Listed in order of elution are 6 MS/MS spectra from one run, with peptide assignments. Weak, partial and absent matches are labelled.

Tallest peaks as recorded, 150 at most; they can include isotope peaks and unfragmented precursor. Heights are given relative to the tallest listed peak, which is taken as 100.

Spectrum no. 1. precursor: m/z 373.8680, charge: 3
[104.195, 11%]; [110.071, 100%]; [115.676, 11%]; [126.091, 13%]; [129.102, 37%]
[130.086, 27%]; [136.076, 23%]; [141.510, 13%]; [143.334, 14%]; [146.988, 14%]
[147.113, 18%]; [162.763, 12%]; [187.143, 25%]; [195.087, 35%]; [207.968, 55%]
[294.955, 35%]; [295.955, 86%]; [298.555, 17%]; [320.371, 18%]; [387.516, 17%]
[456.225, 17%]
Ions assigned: none
Peptide call: unknown

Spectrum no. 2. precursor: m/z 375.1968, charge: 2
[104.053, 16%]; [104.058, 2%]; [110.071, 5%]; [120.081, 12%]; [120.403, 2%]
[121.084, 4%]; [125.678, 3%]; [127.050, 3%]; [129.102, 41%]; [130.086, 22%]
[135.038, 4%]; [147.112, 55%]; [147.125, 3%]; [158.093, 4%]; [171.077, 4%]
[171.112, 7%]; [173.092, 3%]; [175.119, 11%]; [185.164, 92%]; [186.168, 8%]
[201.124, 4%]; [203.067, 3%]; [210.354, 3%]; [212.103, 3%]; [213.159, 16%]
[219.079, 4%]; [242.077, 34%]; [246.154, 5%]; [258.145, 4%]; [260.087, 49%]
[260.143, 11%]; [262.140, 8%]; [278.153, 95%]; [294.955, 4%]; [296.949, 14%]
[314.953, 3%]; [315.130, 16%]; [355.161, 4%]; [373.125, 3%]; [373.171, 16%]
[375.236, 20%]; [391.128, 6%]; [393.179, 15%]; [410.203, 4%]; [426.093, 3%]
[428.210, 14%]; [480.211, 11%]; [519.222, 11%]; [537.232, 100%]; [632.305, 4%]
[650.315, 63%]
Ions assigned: 147.112 [y1], 278.153 [y2], 393.179 [y3], 480.211 [y4], 537.232 [y5], 650.315 [y6], 213.159 [b2], 129.102 [y1-H2O], 130.086 [y1-NH3], 260.143 [y2-H2O], 519.222 [y5-H2O], 632.305 [y6-H2O], 185.164 [a2], 171.112 [int(LG)], 203.067 [int(SD)], 242.077 [int(GSD-H2O)], 258.145 [int(LGS)], 260.087 [int(GSD)], 373.171 [int(LGSD)], 391.128 [int(GSDM)], 104.053 [M immonium], 186.168 [a2 13C]
Peptide call: VLGSDMK (98%)
Modified residues: none
Calculated mass: 748.3789 Da
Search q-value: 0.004

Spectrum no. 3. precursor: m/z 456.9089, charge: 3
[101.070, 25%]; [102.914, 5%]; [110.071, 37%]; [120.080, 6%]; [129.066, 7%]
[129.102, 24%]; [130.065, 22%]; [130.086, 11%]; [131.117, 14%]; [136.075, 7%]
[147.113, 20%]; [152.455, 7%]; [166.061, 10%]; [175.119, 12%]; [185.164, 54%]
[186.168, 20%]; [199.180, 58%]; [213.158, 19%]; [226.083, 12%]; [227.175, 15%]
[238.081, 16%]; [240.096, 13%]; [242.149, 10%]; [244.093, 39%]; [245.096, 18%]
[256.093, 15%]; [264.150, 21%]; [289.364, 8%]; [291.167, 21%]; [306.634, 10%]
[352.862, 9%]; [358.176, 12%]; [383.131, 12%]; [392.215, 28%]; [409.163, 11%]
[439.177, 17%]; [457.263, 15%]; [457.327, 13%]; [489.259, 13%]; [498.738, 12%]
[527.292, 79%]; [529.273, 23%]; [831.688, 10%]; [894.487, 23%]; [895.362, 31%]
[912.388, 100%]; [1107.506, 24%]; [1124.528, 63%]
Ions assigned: 147.113 [y1], 291.167 [y3], 392.215 [y4], 529.273 [y5], 227.175 [b2], 489.259 [b8 2+], 129.102 [y1-H2O], 130.086 [y1-NH3], 498.738 [y9-H2O 2+], 1124.528 [y10-H2O], 199.180 [a2], 101.070 [Q immonium], 110.071 [H immonium]
Peptide call: LLQQEDIHTSGK (90%)
Modified residues: none
Calculated mass: 1367.7045 Da
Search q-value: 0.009

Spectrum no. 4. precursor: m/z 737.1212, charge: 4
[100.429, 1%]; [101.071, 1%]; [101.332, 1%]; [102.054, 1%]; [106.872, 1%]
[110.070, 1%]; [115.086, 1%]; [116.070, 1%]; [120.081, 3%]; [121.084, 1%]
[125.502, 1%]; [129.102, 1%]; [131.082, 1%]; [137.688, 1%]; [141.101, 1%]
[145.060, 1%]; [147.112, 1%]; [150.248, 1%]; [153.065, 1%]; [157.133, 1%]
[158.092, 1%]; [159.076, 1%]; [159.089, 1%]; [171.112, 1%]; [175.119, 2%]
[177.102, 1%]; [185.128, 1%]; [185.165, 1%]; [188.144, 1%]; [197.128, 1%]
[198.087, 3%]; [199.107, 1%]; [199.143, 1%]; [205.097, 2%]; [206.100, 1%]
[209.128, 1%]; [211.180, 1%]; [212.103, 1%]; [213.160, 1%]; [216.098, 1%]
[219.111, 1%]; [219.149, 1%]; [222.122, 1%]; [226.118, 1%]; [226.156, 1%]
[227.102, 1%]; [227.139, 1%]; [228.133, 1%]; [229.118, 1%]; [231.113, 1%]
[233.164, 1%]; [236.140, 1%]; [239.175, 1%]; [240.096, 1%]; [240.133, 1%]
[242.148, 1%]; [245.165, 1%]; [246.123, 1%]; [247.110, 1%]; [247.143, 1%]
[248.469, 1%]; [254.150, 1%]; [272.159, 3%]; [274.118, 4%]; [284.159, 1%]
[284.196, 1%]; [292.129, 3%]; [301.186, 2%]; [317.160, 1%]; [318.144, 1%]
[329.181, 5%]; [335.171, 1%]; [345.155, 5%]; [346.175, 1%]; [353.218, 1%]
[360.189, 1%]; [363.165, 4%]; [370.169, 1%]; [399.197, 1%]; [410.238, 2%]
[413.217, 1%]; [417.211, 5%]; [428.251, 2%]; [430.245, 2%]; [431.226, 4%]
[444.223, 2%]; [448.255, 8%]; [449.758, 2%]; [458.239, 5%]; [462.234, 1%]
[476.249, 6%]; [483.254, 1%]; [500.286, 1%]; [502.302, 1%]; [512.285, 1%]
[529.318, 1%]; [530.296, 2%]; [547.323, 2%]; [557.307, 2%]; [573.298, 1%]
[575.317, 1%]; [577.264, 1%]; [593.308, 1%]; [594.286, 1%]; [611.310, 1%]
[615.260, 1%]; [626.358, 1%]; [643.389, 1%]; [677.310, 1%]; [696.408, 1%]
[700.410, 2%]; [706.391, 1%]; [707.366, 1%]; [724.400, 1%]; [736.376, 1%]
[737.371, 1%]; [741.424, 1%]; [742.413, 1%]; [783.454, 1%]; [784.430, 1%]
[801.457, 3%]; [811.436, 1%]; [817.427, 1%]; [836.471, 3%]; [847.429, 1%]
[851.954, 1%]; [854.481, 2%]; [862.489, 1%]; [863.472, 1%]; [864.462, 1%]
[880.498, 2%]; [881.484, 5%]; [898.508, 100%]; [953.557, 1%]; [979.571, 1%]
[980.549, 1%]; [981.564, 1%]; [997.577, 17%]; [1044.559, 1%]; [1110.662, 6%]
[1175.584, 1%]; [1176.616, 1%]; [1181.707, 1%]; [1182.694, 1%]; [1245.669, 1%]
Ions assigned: none
Peptide call: none found

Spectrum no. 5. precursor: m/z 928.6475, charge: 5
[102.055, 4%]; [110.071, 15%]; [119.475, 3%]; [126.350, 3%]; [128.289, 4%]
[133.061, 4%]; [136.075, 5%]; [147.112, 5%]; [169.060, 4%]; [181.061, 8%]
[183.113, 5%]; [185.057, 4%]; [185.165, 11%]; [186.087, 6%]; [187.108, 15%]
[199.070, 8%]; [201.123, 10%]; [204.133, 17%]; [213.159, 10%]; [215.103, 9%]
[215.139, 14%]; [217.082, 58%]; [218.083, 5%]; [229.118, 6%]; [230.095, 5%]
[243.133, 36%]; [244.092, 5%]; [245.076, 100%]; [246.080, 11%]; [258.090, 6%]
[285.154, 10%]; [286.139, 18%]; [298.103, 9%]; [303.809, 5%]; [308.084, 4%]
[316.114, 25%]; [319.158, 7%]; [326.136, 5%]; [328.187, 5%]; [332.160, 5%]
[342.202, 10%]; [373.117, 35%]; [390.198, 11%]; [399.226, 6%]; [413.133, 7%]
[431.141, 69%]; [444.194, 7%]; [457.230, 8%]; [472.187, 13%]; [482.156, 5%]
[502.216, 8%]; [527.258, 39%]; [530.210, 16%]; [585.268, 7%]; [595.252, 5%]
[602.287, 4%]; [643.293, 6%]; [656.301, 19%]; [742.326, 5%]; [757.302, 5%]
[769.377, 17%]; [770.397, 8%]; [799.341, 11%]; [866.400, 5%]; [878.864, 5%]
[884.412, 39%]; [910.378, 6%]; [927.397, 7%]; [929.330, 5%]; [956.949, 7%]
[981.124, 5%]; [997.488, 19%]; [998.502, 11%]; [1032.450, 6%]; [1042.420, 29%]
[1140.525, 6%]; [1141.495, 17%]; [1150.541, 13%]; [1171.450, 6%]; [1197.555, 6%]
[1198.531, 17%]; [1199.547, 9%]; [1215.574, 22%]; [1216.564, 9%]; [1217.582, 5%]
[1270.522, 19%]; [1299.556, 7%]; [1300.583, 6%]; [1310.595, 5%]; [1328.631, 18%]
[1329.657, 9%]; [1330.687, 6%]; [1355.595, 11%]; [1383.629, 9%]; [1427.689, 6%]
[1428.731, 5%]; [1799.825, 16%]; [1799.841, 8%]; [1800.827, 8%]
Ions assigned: none
Peptide call: none found

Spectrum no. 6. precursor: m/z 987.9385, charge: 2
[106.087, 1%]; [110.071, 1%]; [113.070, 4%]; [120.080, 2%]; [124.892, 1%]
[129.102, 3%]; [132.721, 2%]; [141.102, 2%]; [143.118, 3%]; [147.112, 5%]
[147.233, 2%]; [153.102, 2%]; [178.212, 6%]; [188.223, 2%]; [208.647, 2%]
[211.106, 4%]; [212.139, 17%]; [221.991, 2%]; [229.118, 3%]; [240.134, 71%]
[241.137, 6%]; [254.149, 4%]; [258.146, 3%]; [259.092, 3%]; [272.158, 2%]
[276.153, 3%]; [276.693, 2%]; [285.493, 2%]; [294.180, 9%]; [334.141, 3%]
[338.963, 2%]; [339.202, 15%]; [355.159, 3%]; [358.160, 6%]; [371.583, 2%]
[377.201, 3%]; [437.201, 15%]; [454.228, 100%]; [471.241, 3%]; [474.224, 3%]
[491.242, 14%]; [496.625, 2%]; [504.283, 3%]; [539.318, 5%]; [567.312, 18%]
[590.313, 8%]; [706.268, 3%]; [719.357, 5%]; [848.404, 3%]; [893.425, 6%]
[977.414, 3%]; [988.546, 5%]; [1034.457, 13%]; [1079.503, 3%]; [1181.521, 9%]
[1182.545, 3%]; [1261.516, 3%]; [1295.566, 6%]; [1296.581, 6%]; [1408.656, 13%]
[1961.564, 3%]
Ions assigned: none
Peptide call: unassigned

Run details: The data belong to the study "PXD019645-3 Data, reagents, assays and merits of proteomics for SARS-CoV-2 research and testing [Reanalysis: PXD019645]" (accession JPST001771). Conditions of this sample: material: cells. Peptides were produced with trypsin as the protease. Instrument used: Orbitrap Fusion Lumos.